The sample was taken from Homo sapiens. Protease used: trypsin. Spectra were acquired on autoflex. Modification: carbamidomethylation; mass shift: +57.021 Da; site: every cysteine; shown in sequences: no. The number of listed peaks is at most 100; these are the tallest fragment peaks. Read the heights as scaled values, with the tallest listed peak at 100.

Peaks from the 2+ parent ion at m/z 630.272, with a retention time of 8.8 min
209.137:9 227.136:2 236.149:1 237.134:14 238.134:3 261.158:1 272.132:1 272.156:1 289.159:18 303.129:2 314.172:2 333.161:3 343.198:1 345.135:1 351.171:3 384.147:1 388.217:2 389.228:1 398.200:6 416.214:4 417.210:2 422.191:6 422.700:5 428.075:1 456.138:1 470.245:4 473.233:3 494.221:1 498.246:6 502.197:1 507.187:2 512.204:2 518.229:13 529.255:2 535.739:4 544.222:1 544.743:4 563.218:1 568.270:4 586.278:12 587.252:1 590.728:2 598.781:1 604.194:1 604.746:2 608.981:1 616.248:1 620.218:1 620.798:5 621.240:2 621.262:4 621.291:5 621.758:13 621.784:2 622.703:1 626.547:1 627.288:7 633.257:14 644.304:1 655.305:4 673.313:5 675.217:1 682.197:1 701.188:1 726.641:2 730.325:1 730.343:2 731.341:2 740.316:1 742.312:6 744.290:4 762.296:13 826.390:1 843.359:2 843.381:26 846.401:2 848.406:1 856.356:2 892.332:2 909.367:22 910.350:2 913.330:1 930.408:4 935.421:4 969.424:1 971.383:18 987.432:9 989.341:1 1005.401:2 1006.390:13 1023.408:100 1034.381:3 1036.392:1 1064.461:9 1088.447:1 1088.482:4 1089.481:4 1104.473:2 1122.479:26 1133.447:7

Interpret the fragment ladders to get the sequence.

Precursor neutral mass is 1258.529 Da (m/z 630.272, charge state 2+).

The y ladder begins at 19.018 (water plus a proton) and is read from the C-terminus:
y2 289.159: +270.141 = maybe N + R; order not shown
y4 518.229: +229.070 = maybe D + N; order not shown
y5 633.257: +115.028 = D
y6 762.296: +129.039 = E
y7 909.367: +147.071 = F
y8 1023.408: +114.041 = N
y9 1122.479: +99.071 = V
From: last y ion; to: whole peptide (MH+); difference: 137.06 = H

Reading the b ions from the N-terminus, with a proton (1.007) as the start:
b2 237.134: +236.127 = maybe H + V; order not shown
b3 351.171: +114.037 = N
b4 498.246: +147.075 = F
b5 627.288: +129.042 = E
b6 742.312: +115.024 = D
b7 856.356: +114.044 = N
b8 971.383: +115.027 = D
(MH+ - H2O) less the final b ion: 270.14 = maybe N + R; order not shown

These steps get as far as HVNFEDND<gap 270.141>, leaving the gaps open.

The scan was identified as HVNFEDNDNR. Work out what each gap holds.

270.141 Da is NR, whose residues add up to 270.144.
Its calculated mass is 1258.533 Da, and the precursor gives 1258.529.

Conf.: near certain, 99%
Assignments: 209.137 a2, 237.134 b2, 272.132 y2-NH3, 289.159 y2, 333.161 b3-H2O, 351.171 b3, 498.246 b4, 512.204 y8++, 518.229 y4, 621.262 p-H2O++, 621.758 p-NH3++, 627.288 b5, 633.257 y5, 742.312 b6, 744.290 y6-H2O, 762.296 y6, 856.356 b7, 892.332 y7-NH3, 909.367 y7, 971.383 b8, 1005.401 y8-H2O, 1006.390 y8-NH3, 1023.408 y8, 1104.473 y9-H2O, 1122.479 y9